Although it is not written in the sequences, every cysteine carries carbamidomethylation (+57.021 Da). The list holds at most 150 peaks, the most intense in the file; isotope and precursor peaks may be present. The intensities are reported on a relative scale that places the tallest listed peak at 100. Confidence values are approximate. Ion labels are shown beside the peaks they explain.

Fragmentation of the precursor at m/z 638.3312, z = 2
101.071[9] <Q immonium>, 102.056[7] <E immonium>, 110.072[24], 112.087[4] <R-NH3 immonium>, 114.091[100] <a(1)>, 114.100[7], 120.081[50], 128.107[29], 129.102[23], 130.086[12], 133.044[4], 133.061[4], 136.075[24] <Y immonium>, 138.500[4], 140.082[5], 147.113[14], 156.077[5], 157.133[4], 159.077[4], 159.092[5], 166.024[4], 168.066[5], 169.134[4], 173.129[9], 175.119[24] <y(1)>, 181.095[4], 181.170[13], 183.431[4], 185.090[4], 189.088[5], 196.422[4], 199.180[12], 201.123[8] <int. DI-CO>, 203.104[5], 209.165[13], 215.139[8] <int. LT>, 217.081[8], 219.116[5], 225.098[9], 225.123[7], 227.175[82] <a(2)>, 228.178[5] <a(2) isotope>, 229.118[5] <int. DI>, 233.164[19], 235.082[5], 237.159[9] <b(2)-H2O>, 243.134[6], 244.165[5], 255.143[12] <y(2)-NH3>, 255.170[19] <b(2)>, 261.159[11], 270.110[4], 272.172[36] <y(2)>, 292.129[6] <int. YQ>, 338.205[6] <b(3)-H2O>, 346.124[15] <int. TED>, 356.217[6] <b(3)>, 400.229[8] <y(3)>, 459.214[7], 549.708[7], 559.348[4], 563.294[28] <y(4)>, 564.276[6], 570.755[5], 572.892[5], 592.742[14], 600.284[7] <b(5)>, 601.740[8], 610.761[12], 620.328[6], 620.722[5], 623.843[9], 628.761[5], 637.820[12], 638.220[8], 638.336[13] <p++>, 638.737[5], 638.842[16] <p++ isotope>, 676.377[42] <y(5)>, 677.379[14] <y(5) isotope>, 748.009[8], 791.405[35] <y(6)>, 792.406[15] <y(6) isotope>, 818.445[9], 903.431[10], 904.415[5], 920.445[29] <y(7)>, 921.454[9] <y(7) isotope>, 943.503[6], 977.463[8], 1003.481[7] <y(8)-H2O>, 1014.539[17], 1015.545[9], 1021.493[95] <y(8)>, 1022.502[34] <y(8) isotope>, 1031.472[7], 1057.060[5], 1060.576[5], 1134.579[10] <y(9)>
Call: [Formyl]-LLTEDIYQPR
Probability correct: 80%
Also possible: anything else (20%)
Neutral mass: 1274.648 Da

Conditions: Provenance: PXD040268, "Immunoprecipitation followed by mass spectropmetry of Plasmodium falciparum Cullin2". Derived from Plasmodium falciparum 3D7. Saponin-isolated parasites lysed in NP-40 buffer, anti-HA immunoprecipitation with protein A/G beads, SDS elution, in-gel stacking, trypsin digestion; LC-MS/MS on Q Exactive HF with HCD fragmentation. Digestion enzyme: trypsin. Note that the data were acquired on Q Exactive HF with HCD fragmentation.